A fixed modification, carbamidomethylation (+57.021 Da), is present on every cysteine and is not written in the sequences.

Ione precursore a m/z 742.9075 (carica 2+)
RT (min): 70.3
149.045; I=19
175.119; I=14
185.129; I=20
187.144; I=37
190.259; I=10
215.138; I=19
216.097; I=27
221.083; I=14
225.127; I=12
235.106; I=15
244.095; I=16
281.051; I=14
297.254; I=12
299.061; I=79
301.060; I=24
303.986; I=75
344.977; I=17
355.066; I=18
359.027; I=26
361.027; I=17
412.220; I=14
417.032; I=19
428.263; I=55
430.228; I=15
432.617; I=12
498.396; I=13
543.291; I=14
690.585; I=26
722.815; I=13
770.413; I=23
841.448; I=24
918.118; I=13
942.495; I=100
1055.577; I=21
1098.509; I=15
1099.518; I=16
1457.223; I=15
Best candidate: TLSQITANIDPVGR
Posterior probability: 99%
Formula: C63H109N19O22 | Monoisotopic mass: 1483.7995 Da | Backbone bonds with an ion: 8 of 13 | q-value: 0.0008 | Observed mass: 1483.800 Da | Stretches of unproven order: T1-L2, S3-Q4, N8-I9, P11-G13
Fragment annotation:
mz,ion
175.119,y1
187.144,a2
215.138,b2
412.220,b4-H2O
428.263,y4
430.228,b4
543.291,y5
770.413,y7
841.448,y8
942.495,y9
1055.577,y10

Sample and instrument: Material from Danio rerio was analysed. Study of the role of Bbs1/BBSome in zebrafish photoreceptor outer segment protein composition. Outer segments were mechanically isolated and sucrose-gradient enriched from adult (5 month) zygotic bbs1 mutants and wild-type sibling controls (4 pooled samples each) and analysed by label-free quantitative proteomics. The sample: material: photoreceptor outer segments (retina); genotype: bbs1 knockout; time: adult, 5 months; extract: sucrose gradient enriched outer segments. Proteolytic enzyme: trypsin. How were the spectra acquired? On Q Exactive HF, using HCD.